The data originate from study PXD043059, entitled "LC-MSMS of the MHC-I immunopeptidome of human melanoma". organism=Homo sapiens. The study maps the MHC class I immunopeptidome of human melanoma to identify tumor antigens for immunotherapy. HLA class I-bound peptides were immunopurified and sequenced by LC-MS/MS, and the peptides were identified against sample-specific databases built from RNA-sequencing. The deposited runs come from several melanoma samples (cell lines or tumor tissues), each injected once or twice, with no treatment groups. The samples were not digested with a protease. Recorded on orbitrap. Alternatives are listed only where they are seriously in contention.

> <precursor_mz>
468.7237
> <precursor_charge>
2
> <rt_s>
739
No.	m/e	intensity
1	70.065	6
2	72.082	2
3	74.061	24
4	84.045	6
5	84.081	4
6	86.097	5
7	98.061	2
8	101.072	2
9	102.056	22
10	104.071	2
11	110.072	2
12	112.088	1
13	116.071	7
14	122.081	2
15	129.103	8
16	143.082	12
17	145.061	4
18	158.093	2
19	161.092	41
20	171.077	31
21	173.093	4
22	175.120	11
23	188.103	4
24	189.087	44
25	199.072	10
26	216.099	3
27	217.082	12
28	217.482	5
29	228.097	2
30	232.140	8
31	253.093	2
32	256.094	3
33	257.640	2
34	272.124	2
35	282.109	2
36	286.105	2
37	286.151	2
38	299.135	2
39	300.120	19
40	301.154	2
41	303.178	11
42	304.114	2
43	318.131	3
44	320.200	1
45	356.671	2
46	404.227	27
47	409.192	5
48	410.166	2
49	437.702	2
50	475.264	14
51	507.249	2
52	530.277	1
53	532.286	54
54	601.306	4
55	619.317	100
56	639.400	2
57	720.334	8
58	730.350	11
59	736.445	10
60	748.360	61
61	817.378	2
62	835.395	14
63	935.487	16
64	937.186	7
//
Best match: TSESGATAGR - 0.99
Chemical formula: C35H61N13O17
Theoretical neutral mass: 935.4308 Da
Error: +2.1 ppm
Cleavages seen: 9 of 9
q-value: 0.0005
From protein: E3 ubiquitin-protein ligase Praja-2 (PJA2, O43164)
Measured neutral mass: 935.433 Da
Order not shown by the fragments: none
Assigned peaks: 74.061: a1; 84.045: immonium E-H2O; 102.056: immonium E; 112.088: immonium R-NH3; 145.061: SG internal; 158.093: y1-NH3; 161.092: a2; 171.077: b2-H2O; 173.093: AT internal; 175.120: y1; 189.087: b2; 199.072: SE-H2O internal; 216.099: SGA internal; 217.082: SE internal; 232.140: y2; 257.640: y6-H2O++; 286.105: SES-H2O internal; 286.151: y3-NH3; 300.120: b3-H2O; 301.154: y7-H2O++; 303.178: y3; 304.114: SES internal; 318.131: b3; 404.227: y4; 409.192: y9-H2O++; 475.264: y5; 532.286: y6; 601.306: y7-H2O; 619.317: y7; 730.350: y8-H2O; 748.360: y8; 817.378: y9-H2O; 835.395: y9